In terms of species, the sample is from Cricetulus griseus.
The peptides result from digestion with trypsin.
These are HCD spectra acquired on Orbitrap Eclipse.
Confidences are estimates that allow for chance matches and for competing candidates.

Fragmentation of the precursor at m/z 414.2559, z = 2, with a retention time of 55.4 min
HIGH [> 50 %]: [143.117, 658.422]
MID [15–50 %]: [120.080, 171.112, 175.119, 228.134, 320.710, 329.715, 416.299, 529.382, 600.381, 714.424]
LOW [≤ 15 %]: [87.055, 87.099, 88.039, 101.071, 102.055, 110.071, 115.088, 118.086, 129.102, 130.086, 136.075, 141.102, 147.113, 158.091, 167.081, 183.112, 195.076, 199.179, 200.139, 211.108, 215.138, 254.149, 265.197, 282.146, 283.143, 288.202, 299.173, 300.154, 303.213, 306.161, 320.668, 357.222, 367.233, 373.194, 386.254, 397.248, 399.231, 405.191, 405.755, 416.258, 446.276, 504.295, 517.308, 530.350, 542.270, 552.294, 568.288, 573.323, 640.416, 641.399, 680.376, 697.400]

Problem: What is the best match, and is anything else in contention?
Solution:
  LNALQLR - almost certain, 99%

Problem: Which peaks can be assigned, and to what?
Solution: 175.119 -> y1 | 288.202 -> y2 | 416.258 -> y3 | 600.381 -> y5 | 714.424 -> y6 | 228.134 -> b2 | 299.173 -> b3 | 158.091 -> y1-NH3 | 399.231 -> y3-NH3 | 697.400 -> y6-NH3 | 211.108 -> b2-NH3 | 282.146 -> b3-NH3 | 200.139 -> a2 | 87.055 -> immonium N | 101.071 -> immonium Q